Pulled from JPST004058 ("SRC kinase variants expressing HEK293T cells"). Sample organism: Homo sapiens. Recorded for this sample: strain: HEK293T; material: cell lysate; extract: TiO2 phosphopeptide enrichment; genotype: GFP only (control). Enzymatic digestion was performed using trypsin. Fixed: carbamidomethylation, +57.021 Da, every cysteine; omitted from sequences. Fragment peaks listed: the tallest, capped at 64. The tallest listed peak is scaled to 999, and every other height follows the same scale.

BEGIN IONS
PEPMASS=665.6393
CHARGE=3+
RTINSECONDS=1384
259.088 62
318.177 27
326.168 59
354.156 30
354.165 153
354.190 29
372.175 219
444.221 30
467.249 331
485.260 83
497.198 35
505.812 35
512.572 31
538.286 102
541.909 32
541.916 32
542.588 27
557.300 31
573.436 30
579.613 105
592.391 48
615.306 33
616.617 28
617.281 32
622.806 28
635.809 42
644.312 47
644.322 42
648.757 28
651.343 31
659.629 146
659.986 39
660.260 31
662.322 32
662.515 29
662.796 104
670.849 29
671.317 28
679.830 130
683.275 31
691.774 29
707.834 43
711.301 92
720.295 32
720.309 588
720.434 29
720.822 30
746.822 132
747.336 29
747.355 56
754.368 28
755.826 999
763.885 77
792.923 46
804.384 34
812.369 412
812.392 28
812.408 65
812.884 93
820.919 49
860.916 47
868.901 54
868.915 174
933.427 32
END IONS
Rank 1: unidentified
Measured neutral mass: 1993.896 Da